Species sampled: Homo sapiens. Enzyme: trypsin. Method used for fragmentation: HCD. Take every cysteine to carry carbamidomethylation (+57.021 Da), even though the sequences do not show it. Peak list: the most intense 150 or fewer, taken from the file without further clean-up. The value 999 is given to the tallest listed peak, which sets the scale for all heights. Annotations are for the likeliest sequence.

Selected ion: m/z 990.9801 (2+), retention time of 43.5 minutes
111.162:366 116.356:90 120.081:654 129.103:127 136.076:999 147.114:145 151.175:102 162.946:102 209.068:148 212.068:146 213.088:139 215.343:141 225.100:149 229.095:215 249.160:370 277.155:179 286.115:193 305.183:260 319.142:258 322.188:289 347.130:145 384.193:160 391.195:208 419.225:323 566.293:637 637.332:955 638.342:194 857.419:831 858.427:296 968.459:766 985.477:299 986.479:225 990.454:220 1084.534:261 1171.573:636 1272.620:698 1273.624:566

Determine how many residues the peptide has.
18 residues in total.

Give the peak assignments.
y1+ at 147.114; y3+ at 305.183; y4+ at 419.225; y5+ at 566.293; y6+ at 637.332; y8+ at 857.419; y9+ at 985.477; y10+ at 1084.534; y11+ at 1171.573; y12+ at 1272.620; b2+ at 277.155; b3+ at 391.195; y1-H2O+ at 129.103; y9-NH3+ at 968.459; a2+ at 249.160; int. NN at 229.095; int. NNG at 286.115; int. NGF at 319.142; Imm-F at 120.081; Imm-Y at 136.076; y8+ isotope at 858.427; y9+ isotope at 986.479; y12+ isotope at 1273.624

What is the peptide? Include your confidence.
1. LYNNGFTSVQGYAFNGTK | near certain, 99%

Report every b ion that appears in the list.
b2 and b3.

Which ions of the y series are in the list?
y1, y3, y4, y5, y6, y8, y9, y10, y11 and y12.

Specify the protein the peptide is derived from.
Thyrotropin receptor (TSHR, P16473), residues 184 to 201.

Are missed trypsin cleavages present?
Count: 0.